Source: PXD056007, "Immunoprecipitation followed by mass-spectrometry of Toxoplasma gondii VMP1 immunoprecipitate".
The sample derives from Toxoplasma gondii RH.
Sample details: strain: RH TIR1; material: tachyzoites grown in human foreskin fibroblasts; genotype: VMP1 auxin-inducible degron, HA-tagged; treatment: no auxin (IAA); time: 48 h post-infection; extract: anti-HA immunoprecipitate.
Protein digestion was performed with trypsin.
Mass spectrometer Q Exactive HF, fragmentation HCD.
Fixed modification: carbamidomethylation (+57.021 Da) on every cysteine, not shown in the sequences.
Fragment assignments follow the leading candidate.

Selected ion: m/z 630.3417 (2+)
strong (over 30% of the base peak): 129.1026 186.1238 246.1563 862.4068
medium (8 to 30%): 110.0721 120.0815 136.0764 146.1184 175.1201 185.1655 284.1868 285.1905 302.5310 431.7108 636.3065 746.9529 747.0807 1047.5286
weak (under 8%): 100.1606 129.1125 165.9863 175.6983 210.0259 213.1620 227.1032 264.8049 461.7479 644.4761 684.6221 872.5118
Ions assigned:
120.0815 → imm F
175.1201 → y1
185.1655 → a2
186.1238 → GK internal
213.1620 → b2
227.1032 → PE internal
246.1563 → y2
431.7108 → y7++
636.3065 → y5
862.4068 → y7
1047.5286 → y9
ID: VLGKPEFQDAR
Posterior probability: 0.99
Mods: none; Chemical formula: C56H90N16O17; Calculated monoisotopic mass: 1258.6670 Da; Mass error: +1.5 ppm; Explained intensity: 57%; Bonds covered: 5 of 10; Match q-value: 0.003; Neutral mass: 1258.669 Da; Order not fixed by the main ion series: V1-L2, G3-K4, P5-E6, F7-D9